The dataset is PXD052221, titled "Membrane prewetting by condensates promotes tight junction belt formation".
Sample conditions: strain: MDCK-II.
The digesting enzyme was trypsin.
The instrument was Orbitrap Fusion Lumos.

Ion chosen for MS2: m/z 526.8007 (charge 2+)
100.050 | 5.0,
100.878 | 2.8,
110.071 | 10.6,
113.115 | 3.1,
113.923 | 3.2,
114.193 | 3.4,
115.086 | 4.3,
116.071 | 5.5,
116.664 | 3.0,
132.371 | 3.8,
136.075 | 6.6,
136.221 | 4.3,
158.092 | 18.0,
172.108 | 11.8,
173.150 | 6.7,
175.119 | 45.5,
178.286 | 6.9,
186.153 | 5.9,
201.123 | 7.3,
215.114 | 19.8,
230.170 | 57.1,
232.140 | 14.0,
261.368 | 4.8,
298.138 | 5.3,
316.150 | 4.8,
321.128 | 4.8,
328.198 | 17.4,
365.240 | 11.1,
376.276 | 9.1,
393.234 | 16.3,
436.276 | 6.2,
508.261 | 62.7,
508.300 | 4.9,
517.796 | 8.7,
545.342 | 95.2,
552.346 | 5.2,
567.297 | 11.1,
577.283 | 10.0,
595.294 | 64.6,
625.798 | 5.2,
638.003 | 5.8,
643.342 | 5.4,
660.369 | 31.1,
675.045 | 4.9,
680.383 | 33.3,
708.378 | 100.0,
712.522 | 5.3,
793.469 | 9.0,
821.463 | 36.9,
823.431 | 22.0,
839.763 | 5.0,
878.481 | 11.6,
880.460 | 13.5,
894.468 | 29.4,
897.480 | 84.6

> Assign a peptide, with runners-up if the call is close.
[TMT6plex]-YDSLLGR 99%

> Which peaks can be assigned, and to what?
y1+ 175.119
y2+ 232.140
y5+ 545.342
y6+ 660.369
b1+ 393.234
b2+ 508.261
b3+ 595.294
b4+ 708.378
b5+ 821.463
b6+ 878.481
y1-NH3+ 158.092
y2-NH3+ 215.114
y3-NH3+ 328.198
y6-NH3+ 643.342
b3-H2O+ 577.283
a1+ 365.240
a3+ 567.297
a4+ 680.383
a5+ 793.469
prec-H2O++ 517.796
int(SL) 201.123
int(DSL-H2O) 298.138
int(DSL) 316.150
imm. Y 136.075
whole tag 230.170

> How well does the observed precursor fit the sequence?
The theoretical m/z is 526.8005, which gives an error of +0.3 ppm.

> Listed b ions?
b1, b2, b3, b4, b5 and b6.

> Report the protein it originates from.
Protein phosphatase 1 regulatory subunit (PPP1R12A, A0A8P0T912), residues 939 to 945.